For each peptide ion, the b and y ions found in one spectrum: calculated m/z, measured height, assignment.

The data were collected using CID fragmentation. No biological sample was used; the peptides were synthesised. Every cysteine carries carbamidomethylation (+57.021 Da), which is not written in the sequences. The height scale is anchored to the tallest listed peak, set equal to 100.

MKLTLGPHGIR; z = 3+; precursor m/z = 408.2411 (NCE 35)
130.575 1 b2++
144.605 1 y2++
173.116 1 y3++
175.119 1 y1
187.117 2 b3++
241.645 1 y4++
260.143 8 b2
288.203 1 y2
290.172 2 y5++
294.183 1 b5++
318.682 4 y6++
345.224 4 y3
371.220 1 b7++
373.227 4 b3
375.224 11 y7++
425.748 19 y8++
439.749 1 b8++
468.260 1 b9++
482.283 100 y4
482.290 100 y9++
524.802 1 b10++
546.338 35 y10++
579.336 3 y5
587.359 1 b5
636.358 6 y6
644.380 1 b6
741.433 1 b7
749.442 3 y7
850.489 1 y8
878.492 1 b8
935.513 1 b9
963.573 1 y9

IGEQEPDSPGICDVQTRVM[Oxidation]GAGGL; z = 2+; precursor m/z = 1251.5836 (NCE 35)
374.203 1 y5
428.214 6 b4
521.239 10 y6
557.257 29 b5
610.309 2 y12++
620.307 7 y7
654.309 2 b6
690.324 1 y13++
746.866 2 y14++
769.336 43 b7
775.377 5 y15++
776.408 20 y8
856.368 33 b8
867.419 13 y17++
877.456 33 y9
941.934 39 b17++
991.468 8 b18++
1005.515 42 y10
1010.443 8 b10
1037.980 15 y20++
1064.985 19 b19++
1093.496 10 b20++
1102.010 9 y21++
1104.583 37 y11
1123.527 31 b11
1195.042 8 y23++
1283.557 8 b12
1379.641 63 y13
1398.584 21 b13
1492.725 7 y14
1497.653 21 b14
1549.746 17 y15
1625.711 12 b15
1646.799 100 y16
1726.759 6 b16
1733.831 68 y17
1848.858 4 y18
1882.860 20 b17
1945.911 73 y19
1981.928 14 b18

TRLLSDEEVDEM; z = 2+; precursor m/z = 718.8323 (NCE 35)
258.156 4 b2
279.101 12 y2
371.240 5 b3
394.128 21 y3
408.217 2 b7++
484.324 32 b4
493.196 15 y4
522.272 12 b9++
571.356 19 b5
579.786 41 b10++
622.239 16 y5
644.307 93 b11++
668.308 2 y11++
686.383 35 b6
751.281 4 y6
815.426 24 b7
866.308 5 y7
944.468 38 b8
953.340 15 y8
1043.537 100 b9
1066.424 3 y9
1158.564 42 b10
1179.509 4 y10
1287.606 18 b11

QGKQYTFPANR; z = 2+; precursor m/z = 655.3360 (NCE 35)
186.087 1 b2
289.162 2 y2
303.156 2 b5++
314.182 5 b3
353.188 2 y6++
360.199 5 y3
427.214 4 b7++
442.241 3 b4
457.252 100 y4
498.749 5 y8++
511.259 5 b9++
562.796 44 y9++
591.307 60 y10++
604.320 58 y5
605.304 25 b5
705.368 56 y6
706.352 14 b6
853.420 18 b7
868.431 63 y7
950.473 3 b8
996.490 54 y8
1021.510 3 b9
1124.585 4 y9
1135.553 7 b10
1181.606 5 y10